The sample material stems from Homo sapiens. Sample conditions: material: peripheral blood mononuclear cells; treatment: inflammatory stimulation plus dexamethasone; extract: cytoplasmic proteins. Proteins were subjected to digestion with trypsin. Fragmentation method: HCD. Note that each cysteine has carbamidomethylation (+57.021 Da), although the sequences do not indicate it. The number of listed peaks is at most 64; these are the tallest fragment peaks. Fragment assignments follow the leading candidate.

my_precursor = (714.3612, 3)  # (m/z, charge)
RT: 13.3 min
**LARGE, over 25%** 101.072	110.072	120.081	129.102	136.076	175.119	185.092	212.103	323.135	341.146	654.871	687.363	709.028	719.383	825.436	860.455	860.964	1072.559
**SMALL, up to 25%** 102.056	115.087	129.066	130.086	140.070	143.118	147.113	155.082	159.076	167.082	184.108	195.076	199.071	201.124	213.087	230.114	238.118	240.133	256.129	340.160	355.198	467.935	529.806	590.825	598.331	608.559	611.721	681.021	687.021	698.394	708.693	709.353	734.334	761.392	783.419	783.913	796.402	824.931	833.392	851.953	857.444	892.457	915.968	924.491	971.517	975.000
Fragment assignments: 101.072 [a1], 102.056 [imm E], 110.072 [imm H], 129.102 [y1-18], 130.086 [y1-17], 147.113 [y1], 212.103 [b2-18], 213.087 [b2-17], 230.114 [b2], 340.160 [b3-18], 341.146 [b3-17], 529.806 [y8(2+)], 598.331 [y9(2+)], 654.871 [y10(2+)], 708.693 [precursor-17(3+)], 709.028 [precursor-17(3+) M+1], 719.383 [y11(2+)], 783.419 [y12(2+)], 860.455 [y14-64(2+)], 860.964 [y14-64(2+) M+1], 892.457 [y14(2+)]
Interpretation: QTQAM(ox)QELHRVELEREK 99%
Molecular formula: C88H149N29O31S | Theoretical neutral mass: 2140.0695 Da | Mass error: -3.6 ppm | Cleavages seen: 8 of 16 | Source protein: GTPase IMAP family member 4 (GIMAP4, Q9NUV9) | Protein positions: 236-252 | Organism: Homo sapiens